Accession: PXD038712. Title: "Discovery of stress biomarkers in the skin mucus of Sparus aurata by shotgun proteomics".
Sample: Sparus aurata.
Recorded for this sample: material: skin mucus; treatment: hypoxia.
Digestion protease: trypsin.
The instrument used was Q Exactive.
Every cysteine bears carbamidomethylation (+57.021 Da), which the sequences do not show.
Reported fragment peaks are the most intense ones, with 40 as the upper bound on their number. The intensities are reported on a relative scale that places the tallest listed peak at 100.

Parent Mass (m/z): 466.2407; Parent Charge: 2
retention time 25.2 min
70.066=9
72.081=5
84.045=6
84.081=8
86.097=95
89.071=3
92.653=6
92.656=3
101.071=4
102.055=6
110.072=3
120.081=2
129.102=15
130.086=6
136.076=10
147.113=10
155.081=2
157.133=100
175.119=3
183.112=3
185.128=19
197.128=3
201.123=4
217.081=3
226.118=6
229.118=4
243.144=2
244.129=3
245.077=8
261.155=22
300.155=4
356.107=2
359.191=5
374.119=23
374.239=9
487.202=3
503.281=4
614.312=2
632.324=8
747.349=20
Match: ALDEEINK
Match confidence: secure, 99%
Formula: C39H66N10O16 | Calculated monoisotopic mass: 930.4658 Da | Error: +1.1 ppm | Cleavages seen: 6 of 7 | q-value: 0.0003 | Source protein: glutamine--fructose-6-phosphate transaminase (isomerizing) (GFPT1, A0A671UHW3) | Species: Sparus aurata
Annotation: 147.11 = y1 | 261.16 = y2 | 374.24 = y3 | 503.28 = y4 | 632.32 = y5 | 747.35 = y6 | 185.13 = b2 | 300.16 = b3 | 129.10 = y1-H2O | 130.09 = y1-NH3 | 243.14 = y2-H2O | 244.13 = y2-NH3 | 614.31 = y5-H2O | 157.13 = a2 | 201.12 = int LD-CO | 217.08 = int DE-CO | 229.12 = int LD | 245.08 = int DE | 356.11 = int DEE-H2O | 374.12 = int DEE | 487.20 = int LDEE | 84.05 = imm. E-H2O | 84.08 = imm. K-NH3 | 86.10 = imm. L/I | 102.06 = imm. E